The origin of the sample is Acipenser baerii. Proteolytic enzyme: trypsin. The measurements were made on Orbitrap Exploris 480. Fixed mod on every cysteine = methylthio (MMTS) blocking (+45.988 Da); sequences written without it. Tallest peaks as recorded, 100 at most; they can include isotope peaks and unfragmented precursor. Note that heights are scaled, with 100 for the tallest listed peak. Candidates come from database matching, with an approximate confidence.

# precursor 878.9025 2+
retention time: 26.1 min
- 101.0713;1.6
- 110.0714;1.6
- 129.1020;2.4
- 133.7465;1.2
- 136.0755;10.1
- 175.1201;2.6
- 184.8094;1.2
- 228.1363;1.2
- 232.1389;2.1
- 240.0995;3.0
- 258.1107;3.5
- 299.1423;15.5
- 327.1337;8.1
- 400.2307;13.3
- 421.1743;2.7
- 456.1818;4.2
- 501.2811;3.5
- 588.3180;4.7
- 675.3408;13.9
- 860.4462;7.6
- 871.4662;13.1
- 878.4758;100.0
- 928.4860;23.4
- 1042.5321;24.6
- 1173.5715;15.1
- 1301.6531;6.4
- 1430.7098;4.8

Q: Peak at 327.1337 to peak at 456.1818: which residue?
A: Observed 129.0481, residue mass 129.0426, matched to glutamate (E).

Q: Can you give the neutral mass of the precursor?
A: Computed: 1755.790 Da. Method: (m/z − 1.00728) × 2.

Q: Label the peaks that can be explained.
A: 101.0713 (Q immonium), 136.0755 (Y immonium), 175.1201 (y1), 232.1389 (y2), 240.0995 (int. EQ-H2O), 258.1107 (int. EQ), 299.1423 (a2), 327.1337 (b2), 400.2307 (y4), 421.1743 (int. YEQ), 456.1818 (b3), 501.2811 (y5), 588.3180 (y6), 675.3408 (y7), 871.4662 (y9), 928.4860 (y10), 1042.5321 (y11), 1173.5715 (y12), 1301.6531 (y13)

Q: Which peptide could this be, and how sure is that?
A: YYEQMNGPVSSTPAGR (near certain)

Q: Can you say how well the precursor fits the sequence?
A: The calculated m/z comes out at 878.9016, for an error of +1.0 ppm.

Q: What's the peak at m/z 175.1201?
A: The ion observed at m/z 175.1201 is y1. It represents the last residue (R), charge 1+.

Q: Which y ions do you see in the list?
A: y1, y2, y4, y5, y6, y7, y9, y10, y11, y12 and y13.

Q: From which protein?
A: Phosphoinositide phospholipase C (EOD39_5661, A0A444TW03, Acipenser ruthenus), residues 45 to 60; the same sequence is also encoded elsewhere (other genes: 2).